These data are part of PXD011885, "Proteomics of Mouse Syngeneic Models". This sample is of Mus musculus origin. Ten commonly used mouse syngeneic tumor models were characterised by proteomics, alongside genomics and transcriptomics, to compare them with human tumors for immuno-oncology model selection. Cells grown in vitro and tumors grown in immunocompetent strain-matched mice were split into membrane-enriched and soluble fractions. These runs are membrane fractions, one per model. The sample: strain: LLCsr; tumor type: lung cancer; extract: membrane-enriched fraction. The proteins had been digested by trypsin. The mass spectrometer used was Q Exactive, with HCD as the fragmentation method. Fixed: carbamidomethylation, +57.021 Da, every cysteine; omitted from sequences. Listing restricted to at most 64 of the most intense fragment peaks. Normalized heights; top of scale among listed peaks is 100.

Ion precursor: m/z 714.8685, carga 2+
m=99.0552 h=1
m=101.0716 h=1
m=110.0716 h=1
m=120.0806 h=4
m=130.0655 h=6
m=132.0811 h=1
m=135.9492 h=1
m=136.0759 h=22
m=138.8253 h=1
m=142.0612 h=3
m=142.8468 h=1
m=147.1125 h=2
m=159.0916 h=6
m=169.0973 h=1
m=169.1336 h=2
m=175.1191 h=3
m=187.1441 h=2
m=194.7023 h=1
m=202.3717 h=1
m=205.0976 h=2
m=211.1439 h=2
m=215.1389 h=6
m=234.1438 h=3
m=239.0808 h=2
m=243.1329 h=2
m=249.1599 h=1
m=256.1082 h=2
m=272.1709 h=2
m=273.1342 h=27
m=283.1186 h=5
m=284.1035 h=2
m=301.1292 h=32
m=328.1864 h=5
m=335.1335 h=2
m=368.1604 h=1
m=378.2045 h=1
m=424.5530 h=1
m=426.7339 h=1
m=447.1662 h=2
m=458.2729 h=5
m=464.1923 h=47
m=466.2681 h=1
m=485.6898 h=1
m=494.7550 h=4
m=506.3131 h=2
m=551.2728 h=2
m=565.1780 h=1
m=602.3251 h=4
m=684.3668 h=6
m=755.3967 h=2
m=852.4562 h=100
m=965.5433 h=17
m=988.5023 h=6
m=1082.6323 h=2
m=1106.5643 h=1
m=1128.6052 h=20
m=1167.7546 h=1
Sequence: NWYLPAPEVSPR (0.99)
PTMs: none
Calculated mass: 1427.7197 Da
Mass error: +1.9 ppm
Identified fragments:
- 852.46: y8
- 464.19: b3
- 301.13: b2
- 273.13: a2
- 136.08: imm Y
- 1128.61: y10
- 965.54: y9
- 159.09: imm W
- 684.37: y6
- 283.12: b2-H2O
- 458.27: y4
- 175.12: y1
- 447.17: b3-NH3
- 284.10: b2-NH3
- 755.40: y7
- 272.17: y2
- 211.14: LP internal
- 169.10: PA internal
- 426.73: y8²⁺
- 378.20: y7²⁺